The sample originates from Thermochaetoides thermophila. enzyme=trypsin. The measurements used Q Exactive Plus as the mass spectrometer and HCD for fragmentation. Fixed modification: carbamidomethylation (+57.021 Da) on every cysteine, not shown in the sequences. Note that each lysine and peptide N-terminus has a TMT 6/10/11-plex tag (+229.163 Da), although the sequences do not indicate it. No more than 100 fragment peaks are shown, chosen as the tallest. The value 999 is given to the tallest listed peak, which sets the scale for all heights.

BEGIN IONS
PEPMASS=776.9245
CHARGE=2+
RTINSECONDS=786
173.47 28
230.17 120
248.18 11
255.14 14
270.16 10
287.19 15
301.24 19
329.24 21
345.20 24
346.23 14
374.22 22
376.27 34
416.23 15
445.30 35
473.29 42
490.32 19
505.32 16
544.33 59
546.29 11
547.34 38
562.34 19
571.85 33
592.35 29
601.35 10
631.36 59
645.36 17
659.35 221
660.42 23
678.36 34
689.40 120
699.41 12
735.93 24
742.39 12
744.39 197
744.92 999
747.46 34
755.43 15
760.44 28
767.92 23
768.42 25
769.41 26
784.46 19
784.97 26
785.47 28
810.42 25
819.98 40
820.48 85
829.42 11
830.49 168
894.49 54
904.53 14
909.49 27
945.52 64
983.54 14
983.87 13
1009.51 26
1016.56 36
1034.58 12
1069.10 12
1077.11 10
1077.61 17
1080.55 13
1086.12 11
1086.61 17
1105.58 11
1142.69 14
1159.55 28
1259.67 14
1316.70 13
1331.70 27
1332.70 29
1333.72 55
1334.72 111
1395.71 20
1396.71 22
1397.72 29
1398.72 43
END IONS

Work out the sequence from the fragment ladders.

Since the precursor at m/z 776.9245 has charge 2+, its neutral mass is 1551.834 Da.

y series, reading in from the C-terminus, initial value water plus a proton (19.018):
y1 376.27: +357.25 = K(+229.16)
y? 490.32: +114.05 = a mass that would fit N, or G + G
y? 547.34: +57.02 = G
y? 660.42: +113.08 = L/I
y? 747.46: +87.04 = S
y? 894.49: +147.03 = M(+15.99)
y? 1009.51: +115.02 = a mass that would fit D
y? 1080.55: +71.04 = A
Last y -> MH+ (whole peptide): 472.29 = a mass that would fit R + S, after taking off the terminal +229.16

b-ion series, N-terminus onward, starting at 1.007 (a proton):
b1 287.19: +286.18 = G with the terminal +229.16
b2 374.22: +87.03 = S
b3 473.29: +99.07 = V
b4 544.33: +71.04 = A
b5 659.35: +115.02 = a mass that would fit D

These singly charged ions give only part of the sequence: GSVA(115.02 Da)M(ox)SLG(114.05 Da)K. Mass does not tell L from I, so L stands for either.

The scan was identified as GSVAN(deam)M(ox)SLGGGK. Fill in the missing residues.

- N(deam): calculated 115.027, observed 115.02
- GG: calculated 114.043, observed 114.05
The whole peptide comes to 1551.833 Da, against 1551.834 measured.

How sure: high, 99%
Matched peaks:
744.92: precursor-CH4SO²⁺
659.35: b5
830.49: y7-CH4SO
230.17: cleaved tag
945.52: y8-CH4SO
631.36: a5
544.33: b4
894.49: y7
473.29: b3
547.34: y4
1016.56: y9-CH4SO
445.30: a3
376.27: y1
747.46: y6
1009.51: y8
768.42: precursor-H2O²⁺+i
660.42: y5
767.92: precursor-H2O²⁺
374.22: b2
490.32: y3
287.19: b1
346.23: a2
1080.55: y9
742.39: b6-CH4SO
829.42: b7-CH4SO